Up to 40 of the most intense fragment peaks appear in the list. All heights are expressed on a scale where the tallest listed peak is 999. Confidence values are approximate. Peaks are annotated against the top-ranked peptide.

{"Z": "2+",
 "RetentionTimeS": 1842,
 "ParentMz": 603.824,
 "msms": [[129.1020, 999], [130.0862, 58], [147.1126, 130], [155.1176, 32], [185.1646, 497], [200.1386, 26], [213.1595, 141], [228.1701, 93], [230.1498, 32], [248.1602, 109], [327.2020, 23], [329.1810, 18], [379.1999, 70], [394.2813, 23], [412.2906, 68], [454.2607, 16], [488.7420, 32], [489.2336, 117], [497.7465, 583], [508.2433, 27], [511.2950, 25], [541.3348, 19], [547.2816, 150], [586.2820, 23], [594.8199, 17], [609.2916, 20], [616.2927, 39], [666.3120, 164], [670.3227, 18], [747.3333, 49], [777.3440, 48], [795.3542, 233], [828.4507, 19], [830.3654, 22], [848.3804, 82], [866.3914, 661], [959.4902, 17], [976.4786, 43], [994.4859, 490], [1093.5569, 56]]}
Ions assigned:
147.1126	y1+
248.1602	y2+
379.1999	y3+
508.2433	y4+
609.2916	y5+
666.3120	y6+
795.3542	y7+
866.3914	y8+
994.4859	y9+
497.7465	y9++
1093.5569	y10+
547.2816	y10++
213.1595	b2+
412.2906	b4+
541.3348	b5+
828.4507	b8+
959.4902	b9+
129.1020	y1-H2O+
130.0862	y1-NH3+
230.1498	y2-H2O+
777.3440	y7-H2O+
848.3804	y8-H2O+
976.4786	y9-H2O+
488.7420	y9-H2O++
489.2336	y9-NH3++
394.2813	b4-H2O+
185.1646	a2+
594.8199	p-H2O++
200.1386	KA internal
228.1701	VK internal
329.1810	KAE internal
Proposed peptide: IVKAEGTEMTK, 99%
Modified residues: none
Molecular formula: C51H91N13O18S
Monoisotopic mass: 1205.6326 Da
Bonds covered: 10 of 10
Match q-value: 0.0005
Termini: one end was not made by the enzyme

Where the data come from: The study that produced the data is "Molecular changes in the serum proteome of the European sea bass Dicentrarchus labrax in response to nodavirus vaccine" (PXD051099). Source organism: Dicentrarchus labrax. Sample details: material: blood serum. The digestion used trypsin. Instrument for these spectra: Orbitrap Exploris 480.